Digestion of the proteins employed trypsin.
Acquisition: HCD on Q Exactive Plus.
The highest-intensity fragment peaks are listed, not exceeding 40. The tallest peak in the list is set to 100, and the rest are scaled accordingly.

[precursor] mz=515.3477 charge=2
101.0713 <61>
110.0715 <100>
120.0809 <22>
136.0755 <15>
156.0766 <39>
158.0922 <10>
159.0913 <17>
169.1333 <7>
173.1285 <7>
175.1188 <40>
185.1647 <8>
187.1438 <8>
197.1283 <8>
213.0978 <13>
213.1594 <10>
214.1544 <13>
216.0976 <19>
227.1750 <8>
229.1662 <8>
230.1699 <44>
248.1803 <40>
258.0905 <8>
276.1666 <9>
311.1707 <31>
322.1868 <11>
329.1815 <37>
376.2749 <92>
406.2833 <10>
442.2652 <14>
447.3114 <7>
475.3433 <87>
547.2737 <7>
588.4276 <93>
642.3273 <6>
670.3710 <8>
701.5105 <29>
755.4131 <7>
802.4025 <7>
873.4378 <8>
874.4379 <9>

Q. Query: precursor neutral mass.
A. The m/z less the proton mass (1.00728), all multiplied by 2, is 1028.681 Da.

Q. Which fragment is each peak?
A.
| m/z | ion |
|---|---|
| 101.0713 | imm(Q) |
| 173.1285 | a2 |
| 185.1647 | int(LV-28) |
| 213.1594 | int(LV) |
| 216.0976 | int(SQ) |
| 227.1750 | int(IL) |
| 230.1699 | tag ion |
| 311.1707 | b3-18 |
| 329.1815 | b3 |
| 376.2749 | y1 |
| 442.2652 | b4 |
| 475.3433 | y2 |
| 588.4276 | y3 |
| 701.5105 | y4 |

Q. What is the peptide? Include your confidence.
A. LSQILVK[TMT6plex]
Conf.: fairly confident

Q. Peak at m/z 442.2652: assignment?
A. The ion at m/z 442.2652 is b4, corresponding to the first 4 residues (LSQI), charge 1+.